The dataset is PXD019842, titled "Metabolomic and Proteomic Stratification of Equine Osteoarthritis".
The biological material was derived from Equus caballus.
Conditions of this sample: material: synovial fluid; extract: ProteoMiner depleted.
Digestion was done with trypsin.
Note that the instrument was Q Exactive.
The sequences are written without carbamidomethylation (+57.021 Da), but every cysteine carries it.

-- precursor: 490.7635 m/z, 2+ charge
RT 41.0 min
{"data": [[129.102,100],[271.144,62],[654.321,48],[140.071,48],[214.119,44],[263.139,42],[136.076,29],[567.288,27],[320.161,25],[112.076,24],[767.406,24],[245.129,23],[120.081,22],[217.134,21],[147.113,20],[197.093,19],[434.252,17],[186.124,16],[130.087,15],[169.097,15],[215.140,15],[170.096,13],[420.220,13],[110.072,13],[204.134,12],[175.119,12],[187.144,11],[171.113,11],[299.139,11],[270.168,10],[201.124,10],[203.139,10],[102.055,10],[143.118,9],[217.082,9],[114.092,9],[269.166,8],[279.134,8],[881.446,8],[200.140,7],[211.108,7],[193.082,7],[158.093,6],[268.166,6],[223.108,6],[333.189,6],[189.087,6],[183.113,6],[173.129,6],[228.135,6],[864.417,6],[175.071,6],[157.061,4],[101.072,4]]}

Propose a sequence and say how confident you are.
* VNLSFSSAR [confident]

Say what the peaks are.
654.32 → y6+
214.12 → b2+
567.29 → y5+
767.41 → y7+
120.08 → F immonium
197.09 → b2-NH3+
186.12 → a2+
420.22 → y4+
175.12 → y1+
881.45 → y8+
158.09 → y1-NH3+
333.19 → y3+
864.42 → y8-NH3+